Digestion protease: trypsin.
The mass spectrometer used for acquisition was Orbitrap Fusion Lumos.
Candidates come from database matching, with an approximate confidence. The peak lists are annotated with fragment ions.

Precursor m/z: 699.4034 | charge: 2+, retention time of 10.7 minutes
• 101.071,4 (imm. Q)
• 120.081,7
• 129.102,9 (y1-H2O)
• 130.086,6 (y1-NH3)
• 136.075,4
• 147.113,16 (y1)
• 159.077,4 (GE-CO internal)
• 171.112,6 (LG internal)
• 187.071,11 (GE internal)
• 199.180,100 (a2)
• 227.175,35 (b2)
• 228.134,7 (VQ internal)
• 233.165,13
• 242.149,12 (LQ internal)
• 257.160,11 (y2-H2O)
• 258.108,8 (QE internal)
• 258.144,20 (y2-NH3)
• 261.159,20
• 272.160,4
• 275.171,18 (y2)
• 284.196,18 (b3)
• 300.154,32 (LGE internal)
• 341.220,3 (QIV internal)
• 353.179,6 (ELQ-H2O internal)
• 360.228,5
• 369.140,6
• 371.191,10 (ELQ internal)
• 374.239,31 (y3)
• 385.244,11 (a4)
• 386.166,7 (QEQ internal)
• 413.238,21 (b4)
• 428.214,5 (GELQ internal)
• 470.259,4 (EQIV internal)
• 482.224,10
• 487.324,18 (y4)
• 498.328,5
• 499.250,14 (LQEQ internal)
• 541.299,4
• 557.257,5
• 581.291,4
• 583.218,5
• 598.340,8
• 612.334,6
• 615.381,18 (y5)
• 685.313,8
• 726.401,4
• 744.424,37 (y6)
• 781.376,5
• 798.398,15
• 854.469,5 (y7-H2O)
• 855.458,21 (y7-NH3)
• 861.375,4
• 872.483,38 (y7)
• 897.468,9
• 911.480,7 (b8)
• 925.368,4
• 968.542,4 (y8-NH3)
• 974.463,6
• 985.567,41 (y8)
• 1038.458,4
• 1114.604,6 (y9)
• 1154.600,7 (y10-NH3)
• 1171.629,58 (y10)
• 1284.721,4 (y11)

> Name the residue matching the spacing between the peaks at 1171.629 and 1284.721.
The residue mass of leucine or isoleucine (L/I) is 113.084, which matches the gap of 113.092.

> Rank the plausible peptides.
{"LLGELQEQIVQK": "99%"}

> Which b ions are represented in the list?
b2, b3, b4 and b8.

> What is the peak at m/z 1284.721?
You are looking at y11 at m/z 1284.721, which corresponds to the last 11 residues (LGELQEQIVQK), charge 1+.

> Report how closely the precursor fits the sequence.
Using the theoretical m/z of 699.4036, one obtains an error of -0.2 ppm.